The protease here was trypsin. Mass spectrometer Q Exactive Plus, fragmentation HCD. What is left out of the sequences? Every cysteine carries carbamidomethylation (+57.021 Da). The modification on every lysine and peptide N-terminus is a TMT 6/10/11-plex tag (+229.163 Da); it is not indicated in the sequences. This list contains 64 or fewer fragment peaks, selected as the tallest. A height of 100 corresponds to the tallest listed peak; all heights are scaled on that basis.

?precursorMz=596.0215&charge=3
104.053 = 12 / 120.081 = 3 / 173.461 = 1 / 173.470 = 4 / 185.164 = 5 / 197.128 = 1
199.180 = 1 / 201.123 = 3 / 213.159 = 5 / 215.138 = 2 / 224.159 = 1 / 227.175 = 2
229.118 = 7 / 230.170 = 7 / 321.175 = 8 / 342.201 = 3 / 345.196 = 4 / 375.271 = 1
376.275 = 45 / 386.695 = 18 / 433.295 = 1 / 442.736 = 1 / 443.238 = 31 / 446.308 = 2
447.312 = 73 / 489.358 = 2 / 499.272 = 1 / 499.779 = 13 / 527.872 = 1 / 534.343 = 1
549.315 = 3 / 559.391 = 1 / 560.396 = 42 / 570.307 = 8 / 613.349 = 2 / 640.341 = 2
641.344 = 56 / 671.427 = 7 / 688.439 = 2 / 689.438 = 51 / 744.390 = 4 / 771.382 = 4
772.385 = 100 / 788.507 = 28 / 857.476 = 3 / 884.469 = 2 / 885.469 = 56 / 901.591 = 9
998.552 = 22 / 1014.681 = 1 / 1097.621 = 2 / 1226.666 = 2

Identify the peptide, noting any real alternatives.
#1 DPGAAMILVELAK | 99%

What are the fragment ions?
104.053 immonium M
185.164 internal-LV-CO
199.180 internal-IL-CO
201.123 internal-VE-CO
213.159 internal-LV
224.159 y2^2
227.175 internal-IL
229.118 internal-VE
230.170 tag ion
342.201 internal-LVE
345.196 b1
376.275 y1
447.312 y2
499.272 b3
560.396 y3
570.307 b4
613.349 a5
641.344 b5
671.427 y4-H2O
689.438 y4
744.390 a6
772.385 b6
788.507 y5
857.476 a7
885.469 b7
901.591 y6
998.552 b8
1014.681 y7
1097.621 b9
1226.666 b10

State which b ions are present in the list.
b1, b3, b4, b5, b6, b7, b8, b9 and b10.

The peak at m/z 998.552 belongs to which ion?
That's b8 at m/z 998.552, in other words the first 8 residues (DPGAAMIL), charge 1+.

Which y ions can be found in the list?
y1, y2, y3, y4, y5, y6 and y7.